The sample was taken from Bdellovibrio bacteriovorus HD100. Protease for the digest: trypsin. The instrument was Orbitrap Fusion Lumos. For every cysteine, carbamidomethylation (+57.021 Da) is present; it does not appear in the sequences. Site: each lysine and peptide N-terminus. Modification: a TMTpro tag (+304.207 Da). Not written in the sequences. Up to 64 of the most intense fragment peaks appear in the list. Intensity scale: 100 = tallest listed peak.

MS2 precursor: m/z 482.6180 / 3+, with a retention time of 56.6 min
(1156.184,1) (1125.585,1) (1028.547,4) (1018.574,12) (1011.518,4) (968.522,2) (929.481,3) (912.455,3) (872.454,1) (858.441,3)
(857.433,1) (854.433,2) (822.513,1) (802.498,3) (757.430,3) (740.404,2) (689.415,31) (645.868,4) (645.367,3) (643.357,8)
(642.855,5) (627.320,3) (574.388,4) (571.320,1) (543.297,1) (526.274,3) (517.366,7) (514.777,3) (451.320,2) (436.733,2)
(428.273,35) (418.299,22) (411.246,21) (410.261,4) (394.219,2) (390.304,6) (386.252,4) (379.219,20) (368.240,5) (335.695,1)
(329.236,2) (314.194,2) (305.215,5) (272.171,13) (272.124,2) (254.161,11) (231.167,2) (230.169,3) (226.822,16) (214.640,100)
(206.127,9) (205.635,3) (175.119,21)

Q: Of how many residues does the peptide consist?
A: Its length is 10 residues.

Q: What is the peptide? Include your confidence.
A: IVGDLTDPRR (0.99)

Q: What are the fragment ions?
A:
175.119,y1
428.273,y3
214.640,y3²⁺
543.297,y4
757.430,y6
379.219,y6²⁺
872.454,y7
436.733,y7²⁺
929.481,y8
1028.547,y9
514.777,y9²⁺
418.299,b1
517.366,b2
574.388,b3
689.415,b4
802.498,b5
1018.574,b7
314.194,y2-NH3
410.261,y3-H2O
411.246,y3-NH3
206.127,y3-NH3²⁺
526.274,y4-NH3
627.320,y5-NH3
740.404,y6-NH3
912.455,y8-NH3
1011.518,y9-NH3
390.304,a1
254.161,internal PR
272.124,internal VGD
305.215,tag ion

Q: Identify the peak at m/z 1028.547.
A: m/z 1028.547, ion y9, the last 9 residues (VGDLTDPRR), charge 1+.